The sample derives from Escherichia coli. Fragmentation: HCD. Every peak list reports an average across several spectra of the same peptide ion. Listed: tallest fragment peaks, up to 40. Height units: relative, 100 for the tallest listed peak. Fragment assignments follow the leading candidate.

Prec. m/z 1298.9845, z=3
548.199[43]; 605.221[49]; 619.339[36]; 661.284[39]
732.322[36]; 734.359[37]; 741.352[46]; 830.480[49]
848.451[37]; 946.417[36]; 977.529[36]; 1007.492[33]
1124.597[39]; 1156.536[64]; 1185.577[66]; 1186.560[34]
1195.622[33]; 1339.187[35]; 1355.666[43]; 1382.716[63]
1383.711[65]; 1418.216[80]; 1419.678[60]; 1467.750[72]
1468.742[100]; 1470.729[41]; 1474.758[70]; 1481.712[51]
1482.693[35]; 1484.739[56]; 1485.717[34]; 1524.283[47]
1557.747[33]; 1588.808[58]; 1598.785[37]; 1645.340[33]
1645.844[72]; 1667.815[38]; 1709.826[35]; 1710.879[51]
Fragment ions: 1156.536 [y10]; 1481.712 [y13 +PLD]; 741.352 [y13++]; 605.221 [b6]; 946.417 [b9 +IEV]; 1470.729 [b28++]; 1588.808 [b30++ +HV]; 1645.844 [b31++ +N]; 1482.693 [y13 M+1]
ID: DMATGEIEVLASSLTIIN[Deamidated]RADVLPLDSNHVNTEEAR
Confidence: 60%
Next best: anything else 40%